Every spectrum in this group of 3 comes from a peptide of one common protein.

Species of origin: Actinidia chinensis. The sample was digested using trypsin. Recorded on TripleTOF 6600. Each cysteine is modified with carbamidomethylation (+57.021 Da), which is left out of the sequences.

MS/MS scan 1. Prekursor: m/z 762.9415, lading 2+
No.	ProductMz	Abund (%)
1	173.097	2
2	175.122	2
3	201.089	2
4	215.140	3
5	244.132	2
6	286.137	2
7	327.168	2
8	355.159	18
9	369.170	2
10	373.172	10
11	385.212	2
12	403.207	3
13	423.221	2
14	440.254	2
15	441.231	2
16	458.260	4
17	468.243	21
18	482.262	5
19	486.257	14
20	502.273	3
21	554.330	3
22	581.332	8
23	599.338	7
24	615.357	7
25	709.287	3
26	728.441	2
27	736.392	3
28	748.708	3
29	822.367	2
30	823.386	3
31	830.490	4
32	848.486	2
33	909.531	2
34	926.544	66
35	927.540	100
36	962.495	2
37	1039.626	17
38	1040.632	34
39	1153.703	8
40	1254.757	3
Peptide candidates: {"GDVTILPTLIVNNR": "confident"}
Fragment matches:
y1: 175.122
TI internal: 215.140
a3: 244.132
b4-H2O: 355.159
b4: 373.172
y3: 403.207
a5: 458.260
b5-H2O: 468.243
b5: 486.257
y4: 502.273
b6-H2O: 581.332
b6: 599.338
y5: 615.357
y6: 728.441
y8: 926.544
y9: 1039.626

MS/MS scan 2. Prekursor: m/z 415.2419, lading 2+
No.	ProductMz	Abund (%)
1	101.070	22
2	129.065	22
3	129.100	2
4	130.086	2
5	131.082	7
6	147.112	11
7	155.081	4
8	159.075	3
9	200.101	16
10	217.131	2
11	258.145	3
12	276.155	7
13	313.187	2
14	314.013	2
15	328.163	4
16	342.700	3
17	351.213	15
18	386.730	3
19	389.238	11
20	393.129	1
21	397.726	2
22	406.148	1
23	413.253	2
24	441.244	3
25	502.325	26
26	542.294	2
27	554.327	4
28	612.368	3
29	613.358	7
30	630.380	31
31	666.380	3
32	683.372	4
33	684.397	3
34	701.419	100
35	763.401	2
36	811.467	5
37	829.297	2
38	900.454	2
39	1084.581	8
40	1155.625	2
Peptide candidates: {"GAAQLLEK": "confident"}
Fragment matches:
a2: 101.070
b2: 129.065
y1-H2O: 129.100
y1-NH3: 130.086
y1: 147.112
b3: 200.101
y2-H2O: 258.145
y2: 276.155
AQL internal: 313.187
b4: 328.163
y6-NH3++: 342.700
y6++: 351.213
y7++: 386.730
y3: 389.238
b5: 441.244
y4: 502.325
b6: 554.327
y5-H2O: 612.368
y5-NH3: 613.358
y5: 630.380
b7: 683.372
y6-NH3: 684.397
y6: 701.419

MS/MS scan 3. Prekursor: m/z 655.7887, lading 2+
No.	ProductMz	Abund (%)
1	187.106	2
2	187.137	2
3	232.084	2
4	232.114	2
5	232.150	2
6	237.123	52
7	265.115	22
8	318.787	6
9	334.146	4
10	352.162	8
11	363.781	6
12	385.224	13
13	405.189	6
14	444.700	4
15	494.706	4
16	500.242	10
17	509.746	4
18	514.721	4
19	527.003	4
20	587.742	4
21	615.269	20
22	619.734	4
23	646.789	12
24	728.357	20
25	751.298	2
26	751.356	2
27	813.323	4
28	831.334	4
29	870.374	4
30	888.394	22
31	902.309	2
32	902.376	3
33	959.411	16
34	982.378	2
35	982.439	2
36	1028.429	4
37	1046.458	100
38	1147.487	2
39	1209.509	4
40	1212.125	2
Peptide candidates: {"TYSACIDDHTK": "confident"}
Fragment matches:
a2: 237.123
b2: 265.115
b3-H2O: 334.146
y3: 385.224
y7++: 444.700
y4: 500.242
y9-H2O++: 514.721
y5: 615.269
parent-H2O++: 646.789
y6: 728.357
y7-H2O: 870.374
y7: 888.394
y8: 959.411
y9-H2O: 1028.429
y9: 1046.458
y10: 1209.509

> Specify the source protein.
Vacuolar-sorting receptor 1 like (CEY00_Acc00085, A0A2R6QZ72).

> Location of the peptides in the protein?
GAAQLLEK (216-223), GDVTILPTLIVNNR (366-379), TYSACIDDHTK (472-482).

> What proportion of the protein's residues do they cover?
5% (33 of 610 residues).